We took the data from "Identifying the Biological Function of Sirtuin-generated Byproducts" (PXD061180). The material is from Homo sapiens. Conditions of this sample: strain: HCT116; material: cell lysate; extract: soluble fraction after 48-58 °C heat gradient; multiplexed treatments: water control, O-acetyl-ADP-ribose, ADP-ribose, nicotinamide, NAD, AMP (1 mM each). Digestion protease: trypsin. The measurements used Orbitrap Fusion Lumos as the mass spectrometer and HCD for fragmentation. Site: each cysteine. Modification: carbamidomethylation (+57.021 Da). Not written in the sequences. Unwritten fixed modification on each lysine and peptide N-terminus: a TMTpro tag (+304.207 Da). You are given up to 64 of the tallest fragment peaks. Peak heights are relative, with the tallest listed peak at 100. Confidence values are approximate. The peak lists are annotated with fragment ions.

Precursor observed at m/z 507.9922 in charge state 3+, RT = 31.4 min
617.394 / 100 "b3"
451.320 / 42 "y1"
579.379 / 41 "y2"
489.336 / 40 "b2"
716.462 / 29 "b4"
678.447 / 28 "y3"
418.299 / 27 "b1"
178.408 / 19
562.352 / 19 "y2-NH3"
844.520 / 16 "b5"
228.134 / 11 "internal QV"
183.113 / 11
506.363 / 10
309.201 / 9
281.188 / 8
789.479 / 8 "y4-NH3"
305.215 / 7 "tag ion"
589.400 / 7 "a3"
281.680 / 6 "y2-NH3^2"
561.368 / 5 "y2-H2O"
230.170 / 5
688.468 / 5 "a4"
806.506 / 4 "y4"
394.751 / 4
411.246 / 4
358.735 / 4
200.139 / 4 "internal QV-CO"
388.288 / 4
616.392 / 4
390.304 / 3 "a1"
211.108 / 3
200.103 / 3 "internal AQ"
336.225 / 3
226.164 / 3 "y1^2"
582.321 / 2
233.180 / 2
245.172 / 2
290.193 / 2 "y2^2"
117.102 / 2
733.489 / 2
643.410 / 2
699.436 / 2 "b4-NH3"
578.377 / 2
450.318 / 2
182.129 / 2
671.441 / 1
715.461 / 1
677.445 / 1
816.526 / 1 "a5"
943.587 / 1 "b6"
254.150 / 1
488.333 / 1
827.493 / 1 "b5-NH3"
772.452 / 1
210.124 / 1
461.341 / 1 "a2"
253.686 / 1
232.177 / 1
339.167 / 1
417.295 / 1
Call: LAQVQVQK (confident)
Molecular formula: C56[13C]14H122N14[15N]4O18; Calculated mass: 1520.9536 Da; Explained intensity: 78%; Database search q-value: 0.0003; Protein: Exosome complex component 10 (EXOSC10, Q01780); Residues: 726-733; Organism: Homo sapiens; Measured neutral mass: 1520.955 Da